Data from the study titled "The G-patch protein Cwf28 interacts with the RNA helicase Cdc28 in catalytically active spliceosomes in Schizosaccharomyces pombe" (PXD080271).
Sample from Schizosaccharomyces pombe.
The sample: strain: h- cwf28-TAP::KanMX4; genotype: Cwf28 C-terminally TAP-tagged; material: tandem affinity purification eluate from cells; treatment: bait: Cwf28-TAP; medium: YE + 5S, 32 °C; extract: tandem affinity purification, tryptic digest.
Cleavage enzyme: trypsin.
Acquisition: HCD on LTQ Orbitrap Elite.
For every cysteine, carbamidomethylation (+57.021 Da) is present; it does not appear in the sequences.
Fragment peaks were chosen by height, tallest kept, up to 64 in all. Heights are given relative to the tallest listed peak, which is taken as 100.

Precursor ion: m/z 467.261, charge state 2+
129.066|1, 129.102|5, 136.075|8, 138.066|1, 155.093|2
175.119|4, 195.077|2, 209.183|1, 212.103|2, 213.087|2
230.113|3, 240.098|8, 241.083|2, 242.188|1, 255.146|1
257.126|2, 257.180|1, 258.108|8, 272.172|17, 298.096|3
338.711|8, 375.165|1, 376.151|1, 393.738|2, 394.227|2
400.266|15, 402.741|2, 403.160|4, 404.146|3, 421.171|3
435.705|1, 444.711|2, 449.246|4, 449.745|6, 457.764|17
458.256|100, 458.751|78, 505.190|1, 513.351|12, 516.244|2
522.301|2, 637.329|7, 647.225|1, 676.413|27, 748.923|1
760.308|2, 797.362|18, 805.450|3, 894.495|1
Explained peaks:
  175.119 y1 +R
  272.172 y2 +P
  400.266 y3 +K
  513.351 y4 +L
  257.180 y4^2+
  676.413 y5 +Y
  338.711 y5^2+
  805.450 y6 +Q[Deamidated]
  258.108 b2 +QQ[Deamidated]
  421.171 b3 +Y
  255.146 y2-NH3
  240.098 b2-H2O
  241.083 b2-NH3
  403.160 b3-H2O
  404.146 b3-NH3
  516.244 b4-H2O
  230.113 a2
  458.256 prec-H2O^2+
  458.751 prec-NH3^2+
  242.188 int LK
  136.075 imm. Y
Assignment: QQ[Deamidated]YLKPR
Reliability: likely
Next best: Q[Deamidated]QYLKPR, long shot
The site of the modification is ambiguous.
Organism: Schizosaccharomyces pombe